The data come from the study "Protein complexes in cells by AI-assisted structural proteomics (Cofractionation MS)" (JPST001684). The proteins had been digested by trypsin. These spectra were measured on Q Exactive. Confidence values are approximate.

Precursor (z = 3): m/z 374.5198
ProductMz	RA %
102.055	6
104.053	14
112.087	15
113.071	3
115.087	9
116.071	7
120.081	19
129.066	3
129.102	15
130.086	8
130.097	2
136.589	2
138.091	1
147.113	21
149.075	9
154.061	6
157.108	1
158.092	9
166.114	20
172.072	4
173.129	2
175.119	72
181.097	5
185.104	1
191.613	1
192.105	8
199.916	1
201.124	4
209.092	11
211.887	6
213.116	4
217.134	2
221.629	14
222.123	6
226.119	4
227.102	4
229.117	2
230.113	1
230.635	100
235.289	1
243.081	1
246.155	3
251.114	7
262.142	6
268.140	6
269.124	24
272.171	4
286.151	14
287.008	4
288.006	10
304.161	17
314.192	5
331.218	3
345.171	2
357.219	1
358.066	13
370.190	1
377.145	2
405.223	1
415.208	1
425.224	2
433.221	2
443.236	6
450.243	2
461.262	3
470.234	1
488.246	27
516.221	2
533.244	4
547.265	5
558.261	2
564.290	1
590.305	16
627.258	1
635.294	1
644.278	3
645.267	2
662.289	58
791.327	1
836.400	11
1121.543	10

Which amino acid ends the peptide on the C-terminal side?
R (arginine).

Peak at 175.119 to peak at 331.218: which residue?
For a gap of 156.099, the match is arginine (R), with residue mass 156.101.

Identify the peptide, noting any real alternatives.
ERFNDERR
Probability correct: 0.99

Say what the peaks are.
a1 (102.055); R-NH3 immonium (112.087); F immonium (120.081); y1-H2O (157.108); y1-NH3 (158.092); y2++ (166.114); y1 (175.119); y3-H2O++ (221.629); y3-NH3++ (222.123); y3++ (230.635); b2-H2O (268.140); b2-NH3 (269.124); b2 (286.151); y2-NH3 (314.192); y2 (331.218); y5++ (345.171); int FND (377.145); a3 (405.223); b3-H2O (415.208); b3 (433.221); y3-NH3 (443.236); y7-NH3++ (488.246); int RFND (533.244); b4 (547.265); y4-NH3 (558.261); b5-H2O (644.278); b5-NH3 (645.267); b5 (662.289); b6 (791.327); y6 (836.400); p (1121.543)

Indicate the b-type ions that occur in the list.
b2, b3, b4, b5 and b6.

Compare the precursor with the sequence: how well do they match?
m/z (calc) = 374.5197; error = +0.2 ppm.

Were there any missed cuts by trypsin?
2; cleavage was missed after R2 and R7.